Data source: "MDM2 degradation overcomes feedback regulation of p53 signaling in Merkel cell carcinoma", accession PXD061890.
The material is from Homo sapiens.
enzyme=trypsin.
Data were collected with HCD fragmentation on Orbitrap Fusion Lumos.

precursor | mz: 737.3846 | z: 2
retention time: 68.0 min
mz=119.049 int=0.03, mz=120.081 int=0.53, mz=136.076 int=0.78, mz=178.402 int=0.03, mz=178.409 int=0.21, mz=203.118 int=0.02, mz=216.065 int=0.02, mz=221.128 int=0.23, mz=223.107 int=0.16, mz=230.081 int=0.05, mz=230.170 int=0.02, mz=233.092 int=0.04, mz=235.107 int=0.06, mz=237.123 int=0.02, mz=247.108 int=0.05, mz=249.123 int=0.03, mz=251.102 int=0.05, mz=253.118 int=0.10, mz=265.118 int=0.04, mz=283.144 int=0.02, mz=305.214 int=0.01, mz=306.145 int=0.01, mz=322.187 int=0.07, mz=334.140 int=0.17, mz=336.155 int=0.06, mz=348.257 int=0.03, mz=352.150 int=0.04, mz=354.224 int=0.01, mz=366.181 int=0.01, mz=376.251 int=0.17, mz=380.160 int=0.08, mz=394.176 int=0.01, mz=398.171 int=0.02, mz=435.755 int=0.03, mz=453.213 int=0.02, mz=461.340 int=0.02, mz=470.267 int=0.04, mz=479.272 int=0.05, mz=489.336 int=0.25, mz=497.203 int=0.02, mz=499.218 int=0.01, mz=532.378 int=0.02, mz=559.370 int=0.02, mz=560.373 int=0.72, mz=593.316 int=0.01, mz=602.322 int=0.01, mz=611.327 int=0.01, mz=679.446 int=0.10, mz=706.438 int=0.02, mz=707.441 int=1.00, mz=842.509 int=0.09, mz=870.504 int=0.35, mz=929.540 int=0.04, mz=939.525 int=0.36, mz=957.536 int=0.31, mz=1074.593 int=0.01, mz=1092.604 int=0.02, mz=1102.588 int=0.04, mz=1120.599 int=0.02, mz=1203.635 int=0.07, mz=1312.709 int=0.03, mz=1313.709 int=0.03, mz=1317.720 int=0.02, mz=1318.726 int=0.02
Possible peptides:
  (tmtpro)-AIAFYSYTFS: 99%
PTMs: a TMTpro tag on the N-terminus; Chemical formula: C66[13C]7H101N11[15N]2O19; Monoisotopic mass: 1472.7512 Da; Mass error: +2.3 ppm; Matched intensity: 88%; Organism: Homo sapiens; Termini: one end was not made by the enzyme; Order not fixed by the main ion series: F9-S10
Annotation:
mz=119.049 int=0.03 <n/a>, mz=120.081 int=0.53 <imm(F)>, mz=136.076 int=0.78 <imm(Y)>, mz=178.402 int=0.03 <n/a>, mz=178.409 int=0.21 <n/a>, mz=203.118 int=0.02 <n/a>, mz=216.065 int=0.02 <n/a>, mz=221.128 int=0.23 <int. TF-CO>, mz=223.107 int=0.16 <int. YS-CO>, mz=230.081 int=0.05 <n/a>, mz=230.170 int=0.02 <n/a>, mz=233.092 int=0.04 <int. YS-H2O>, mz=235.107 int=0.06 <y2-H2O>, mz=237.123 int=0.02 <int. YT-CO>, mz=247.108 int=0.05 <int. YT-H2O>, mz=249.123 int=0.03 <int. TF>, mz=251.102 int=0.05 <int. YS>, mz=253.118 int=0.10 <y2>, mz=265.118 int=0.04 <int. YT>, mz=283.144 int=0.02 <n/a>, mz=305.214 int=0.01 <intact tag>, mz=306.145 int=0.01 <n/a>, mz=322.187 int=0.07 <n/a>, mz=334.140 int=0.17 <int. SYT-H2O>, mz=336.155 int=0.06 <y3-H2O>, mz=348.257 int=0.03 <a1>, mz=352.150 int=0.04 <int. SYT>, mz=354.224 int=0.01 <n/a>, mz=366.181 int=0.01 <n/a>, mz=376.251 int=0.17 <b1>, mz=380.160 int=0.08 <int. FYS-H2O>, mz=394.176 int=0.01 <n/a>, mz=398.171 int=0.02 <int. FYS>, mz=435.755 int=0.03 <n/a>, mz=453.213 int=0.02 <n/a>, mz=461.340 int=0.02 <a2>, mz=470.267 int=0.04 <n/a>, mz=479.272 int=0.05 <n/a>, mz=489.336 int=0.25 <b2>, mz=497.203 int=0.02 <n/a>, mz=499.218 int=0.01 <y4-H2O>, mz=532.378 int=0.02 <a3>, mz=559.370 int=0.02 <n/a>, mz=560.373 int=0.72 <b3>, mz=593.316 int=0.01 <n/a>, mz=602.322 int=0.01 <n/a>, mz=611.327 int=0.01 <n/a>, mz=679.446 int=0.10 <a4>, mz=706.438 int=0.02 <n/a>, mz=707.441 int=1.00 <b4>, mz=842.509 int=0.09 <a5>, mz=870.504 int=0.35 <b5>, mz=929.540 int=0.04 <a6>, mz=939.525 int=0.36 <b6-H2O>, mz=957.536 int=0.31 <b6>, mz=1074.593 int=0.01 <n/a>, mz=1092.604 int=0.02 <a7>, mz=1102.588 int=0.04 <b7-H2O>, mz=1120.599 int=0.02 <b7>, mz=1203.635 int=0.07 <b8-H2O>, mz=1312.709 int=0.03 <n/a>, mz=1313.709 int=0.03 <n/a>, mz=1317.720 int=0.02 <n/a>, mz=1318.726 int=0.02 <n/a>